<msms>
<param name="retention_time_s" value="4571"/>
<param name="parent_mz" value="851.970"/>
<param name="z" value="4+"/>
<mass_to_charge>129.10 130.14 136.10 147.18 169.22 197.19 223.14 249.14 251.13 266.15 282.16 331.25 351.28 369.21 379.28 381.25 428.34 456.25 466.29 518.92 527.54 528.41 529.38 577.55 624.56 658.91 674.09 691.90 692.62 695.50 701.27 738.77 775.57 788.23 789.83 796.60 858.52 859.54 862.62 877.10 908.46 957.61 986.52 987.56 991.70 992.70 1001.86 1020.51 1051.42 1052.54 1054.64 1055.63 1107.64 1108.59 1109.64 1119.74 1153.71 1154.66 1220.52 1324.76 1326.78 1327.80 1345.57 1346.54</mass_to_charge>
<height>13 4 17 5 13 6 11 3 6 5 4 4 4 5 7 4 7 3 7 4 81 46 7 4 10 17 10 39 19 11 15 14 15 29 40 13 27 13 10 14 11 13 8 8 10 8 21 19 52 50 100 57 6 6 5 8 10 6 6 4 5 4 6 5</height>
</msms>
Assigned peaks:
* 147.18 = y1
* 331.25 = y3
* 527.54 = y5
* 858.52 = y8
* 957.61 = y9
* 1054.64 = y10
* 1153.71 = y11
* 577.55 = y11(2+)
* 1345.57 = y25(2+)
* 251.13 = b2
* 129.10 = y1-H2O
* 624.56 = y6-H2O
* 908.46 = b9-H2O
* 223.14 = a2 or b4(2+)
* 136.10 = imm. Y
* 859.54 = y8 isotope
* 1055.63 = y10 isotope
* 1154.66 = y11 isotope
Interpretation: YSPPAISPLVSEKQVEVKEGLVPVSEDPVAIK [highly likely, 90%]
Molecular formula: C155H254N36O49
Explained intensity: 40%
Bonds covered: 9 of 31
Protein's organism: Homo sapiens
Order not shown by the fragments: Y1-S2, P3-S7, P8-L21, S25-D27, P28-V29, A30-I31

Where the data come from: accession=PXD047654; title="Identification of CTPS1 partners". The sample derives from Homo sapiens. GFP-Trap agarose pull-down from NP-40 lysates, on-bead trypsin/LysC digestion, C18 StageTip desalting; nanoLC C18 (50 cm) 100 min gradient, Orbitrap Fusion, HCD with ion trap MS2, Sequest HT search. Conditions of this sample: strain: HEK293T; material: cells; extract: GFP-Trap immunoprecipitate, on-bead tryptic digest. The protease here was trypsin. Instrument used: Orbitrap Fusion. Fragmentation used: HCD. Expect fragment mass errors of up to 0.5 m/z.